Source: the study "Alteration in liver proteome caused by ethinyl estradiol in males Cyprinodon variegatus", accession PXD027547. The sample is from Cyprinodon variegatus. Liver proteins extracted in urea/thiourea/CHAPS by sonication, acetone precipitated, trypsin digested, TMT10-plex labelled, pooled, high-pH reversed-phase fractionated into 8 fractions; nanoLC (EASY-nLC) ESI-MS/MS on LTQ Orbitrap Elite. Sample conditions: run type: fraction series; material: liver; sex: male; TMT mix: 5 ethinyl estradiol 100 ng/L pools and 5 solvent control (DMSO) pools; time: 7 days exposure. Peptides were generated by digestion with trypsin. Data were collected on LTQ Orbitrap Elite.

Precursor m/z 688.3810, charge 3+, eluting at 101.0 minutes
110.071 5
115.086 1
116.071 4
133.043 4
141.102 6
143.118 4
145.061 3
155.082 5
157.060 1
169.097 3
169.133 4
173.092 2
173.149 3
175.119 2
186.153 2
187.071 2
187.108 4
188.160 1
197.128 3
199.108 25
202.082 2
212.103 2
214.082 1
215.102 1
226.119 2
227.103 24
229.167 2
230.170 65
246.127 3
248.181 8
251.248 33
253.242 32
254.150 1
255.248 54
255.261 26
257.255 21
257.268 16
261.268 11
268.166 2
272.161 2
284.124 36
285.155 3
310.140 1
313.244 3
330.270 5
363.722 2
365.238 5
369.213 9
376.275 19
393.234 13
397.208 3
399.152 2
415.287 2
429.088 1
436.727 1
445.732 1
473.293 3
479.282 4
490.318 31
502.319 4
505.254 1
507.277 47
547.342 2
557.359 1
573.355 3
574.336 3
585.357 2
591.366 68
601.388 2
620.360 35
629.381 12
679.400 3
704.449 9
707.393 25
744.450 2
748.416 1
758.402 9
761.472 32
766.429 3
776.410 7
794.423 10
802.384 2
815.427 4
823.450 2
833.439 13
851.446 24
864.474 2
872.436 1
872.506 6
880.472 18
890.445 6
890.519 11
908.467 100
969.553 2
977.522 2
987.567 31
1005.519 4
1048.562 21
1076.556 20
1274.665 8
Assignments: 376.275: y1, 490.318: y2, 591.366: y3, 704.449: y4, 761.472: y5, 890.519: y6, 987.567: y7, 393.234: b1, 507.277: b2, 620.360: b3, 707.393: b4, 794.423: b5, 851.446: b6, 908.467: b7, 1005.519: b8, 1076.556: b9, 473.293: y2-NH3, 573.355: y3-H2O, 574.336: y3-NH3, 744.450: y5-NH3, 872.506: y6-H2O, 969.553: y7-H2O, 776.410: b5-H2O, 833.439: b6-H2O, 365.238: a1, 479.282: a2, 679.400: a4, 766.429: a5, 823.450: a6, 880.472: a7, 977.522: a8, 1048.562: a9, 141.102: PA-CO internal, 145.061: SG internal, 155.082: GP internal, 169.097: PA internal, 187.071: EG internal, 199.108: PE-CO internal, 202.082: SGG internal, 212.103: GGP internal, 226.119: GPA internal, 227.103: PE internal, 254.150: GIT-H2O internal, 272.161: GIT internal, 284.124: PEG internal, 397.208: PEGI internal, 230.170: whole tag
Peptide call: [+229.1629]-YNISSGGPAPEGITNK[+229.1629]
Match confidence: 99%
Also possible: none in contention
PTMs: a TMT 6/10/11-plex tag on the N-terminus and a TMT 6/10/11-plex tag on K16
Theoretical neutral mass: 2062.1101 Da
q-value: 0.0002
Protein match: Phosphoglucomutase 1 (A0A3Q2CA10)
Location: 131-146
Organism: Cyprinodon variegatus
Order not fixed by the main ion series: none